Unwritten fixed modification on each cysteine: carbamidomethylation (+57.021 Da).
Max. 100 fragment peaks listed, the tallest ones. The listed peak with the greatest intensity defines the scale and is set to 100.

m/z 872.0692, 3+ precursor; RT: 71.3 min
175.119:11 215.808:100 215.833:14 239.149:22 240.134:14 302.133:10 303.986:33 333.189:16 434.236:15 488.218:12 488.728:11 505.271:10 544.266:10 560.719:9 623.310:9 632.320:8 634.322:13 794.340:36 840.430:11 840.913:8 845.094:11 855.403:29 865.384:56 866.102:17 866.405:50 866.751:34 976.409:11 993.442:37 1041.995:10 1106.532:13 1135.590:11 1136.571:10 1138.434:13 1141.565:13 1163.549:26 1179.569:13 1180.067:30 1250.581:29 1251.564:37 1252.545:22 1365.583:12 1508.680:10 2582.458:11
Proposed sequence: YQHYEDASSGLLSGLQACEATASR
Match probability: 99%
Competing matches: none
Mods: only the fixed ones
Monoisotopic mass: 2613.1765 Da
Error: +3.5 ppm
Share of listed intensity explained: 43%
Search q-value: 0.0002
From protein: Dystonin (DST, A0AAA9SCC2)
Residues: 4128-4151
Organism: Bos taurus
Observed mass: 2613.186 Da
Residues whose order the peaks leave open: Y1-G10, A22-S23
Assigned peaks: y1 = 175.119 | y3 = 333.189 | y4 = 434.236 | y5 = 505.271 | y6 = 634.322 | y7 = 794.340 | y8 = 865.384 | y9 = 993.442 | y10 = 1106.532 | y11 = 1163.549 | y12 = 1250.581 | b10 = 1138.434 | b14 = 1508.680 | y9-NH3 = 976.409 | y9-H2O^2+ = 488.218 | b10-H2O^2+ = 560.719 | parent-NH3^3+ = 866.405 | int EAT = 302.133

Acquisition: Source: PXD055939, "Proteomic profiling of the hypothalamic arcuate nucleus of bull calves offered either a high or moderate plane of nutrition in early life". The sample originates from Bos taurus. The sample: material: hypothalamic arcuate nucleus. The protein sample was treated with trypsin for digestion. Peptides were fragmented with HCD and the spectra were recorded on Q Exactive HF.